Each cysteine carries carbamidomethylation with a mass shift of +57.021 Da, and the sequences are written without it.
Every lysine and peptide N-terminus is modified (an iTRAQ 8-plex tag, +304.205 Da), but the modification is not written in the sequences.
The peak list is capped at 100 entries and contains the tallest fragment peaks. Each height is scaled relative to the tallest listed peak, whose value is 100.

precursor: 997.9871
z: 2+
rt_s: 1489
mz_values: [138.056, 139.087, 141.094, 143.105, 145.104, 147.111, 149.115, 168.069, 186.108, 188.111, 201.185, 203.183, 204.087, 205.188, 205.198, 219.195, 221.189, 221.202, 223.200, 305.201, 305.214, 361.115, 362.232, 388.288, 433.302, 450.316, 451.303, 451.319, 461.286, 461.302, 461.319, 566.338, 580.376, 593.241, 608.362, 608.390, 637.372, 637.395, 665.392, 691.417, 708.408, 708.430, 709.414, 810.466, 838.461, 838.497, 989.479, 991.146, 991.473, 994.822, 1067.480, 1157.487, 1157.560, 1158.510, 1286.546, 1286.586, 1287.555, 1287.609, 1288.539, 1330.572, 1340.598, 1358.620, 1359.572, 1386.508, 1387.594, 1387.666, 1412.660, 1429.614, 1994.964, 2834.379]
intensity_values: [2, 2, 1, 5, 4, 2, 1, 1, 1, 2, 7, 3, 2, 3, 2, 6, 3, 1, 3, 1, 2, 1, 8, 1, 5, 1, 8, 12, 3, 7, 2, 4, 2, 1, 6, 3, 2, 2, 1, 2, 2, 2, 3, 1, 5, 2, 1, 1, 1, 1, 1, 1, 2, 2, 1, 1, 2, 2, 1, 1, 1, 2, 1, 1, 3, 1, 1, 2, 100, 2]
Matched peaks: y1 = 451.319; y2 = 566.338; y3 = 637.372; y4 = 708.430; y8 = 1286.586; y9 = 1387.594; b1 = 362.232; b2 = 461.302; b3 = 608.362; b4 = 709.414; b5 = 838.461; b7 = 1158.510; b8 = 1287.555; b9 = 1358.620; b10 = 1429.614; b4-18 = 691.417; b9-18 = 1340.598; a2 = 433.302; a3 = 580.376; a5 = 810.466; parent-17^2 = 989.479; parent = 1994.964; int(CEA) = 361.115
Best hit: GVFTECCEAADK (0.99)
Monoisotopic mass: 1993.9699 Da; Share of listed intensity explained: 63%; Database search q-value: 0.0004; From protein: Albumin (ALB, P49064); Measured neutral mass: 1993.960 Da; Stretches of unproven order: none

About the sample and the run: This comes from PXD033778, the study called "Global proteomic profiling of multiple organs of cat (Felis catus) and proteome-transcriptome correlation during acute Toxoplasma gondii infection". organism=Felis catus. Tissue lysed in urea/thiourea, trypsin digestion, 8-plex iTRAQ labelling, SCX into 20 fractions, nanoLC on C18, TripleTOF 5600 data-dependent acquisition. Sample details: time: 7 days post-infection. Proteins were subjected to digestion with trypsin. These spectra were measured on TripleTOF 5600.